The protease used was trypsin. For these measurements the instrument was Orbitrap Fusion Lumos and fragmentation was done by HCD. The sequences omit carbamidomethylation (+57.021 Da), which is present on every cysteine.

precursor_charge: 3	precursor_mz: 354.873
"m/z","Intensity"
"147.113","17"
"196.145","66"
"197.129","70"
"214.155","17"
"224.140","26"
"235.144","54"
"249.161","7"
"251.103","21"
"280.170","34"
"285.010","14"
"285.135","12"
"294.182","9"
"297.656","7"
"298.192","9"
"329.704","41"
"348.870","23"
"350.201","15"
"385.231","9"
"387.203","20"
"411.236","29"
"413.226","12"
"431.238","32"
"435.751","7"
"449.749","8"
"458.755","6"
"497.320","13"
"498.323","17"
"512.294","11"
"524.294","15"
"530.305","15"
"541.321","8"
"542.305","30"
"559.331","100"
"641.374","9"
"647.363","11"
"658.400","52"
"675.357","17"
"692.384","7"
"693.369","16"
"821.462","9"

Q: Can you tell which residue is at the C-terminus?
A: Lysine (K).

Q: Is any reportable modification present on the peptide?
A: The answer is no.

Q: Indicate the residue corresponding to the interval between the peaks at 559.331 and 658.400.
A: A residue mass of 99.068, that of valine (V), matches the observed gap of 99.069.

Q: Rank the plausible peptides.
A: QIYVGRAQK
Confidence in the match: almost certain

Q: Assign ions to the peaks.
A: y1 at 147.11, a2 at 214.16, b2-18 at 224.14, y5^2 at 280.17, y6^2 at 329.70, precursor-18^3 at 348.87, b6-18^2 at 350.20, b3-18 at 387.20, y7^2 at 411.24, int. GRAQ at 413.23, b8-18^2 at 449.75, b8^2 at 458.76, y5-17 at 542.31, y5 at 559.33, y6-17 at 641.37, y6 at 658.40, y7 at 821.46

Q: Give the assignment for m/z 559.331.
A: Peak at m/z 559.331, assigned y5: the last 5 residues (GRAQK), charge 1+.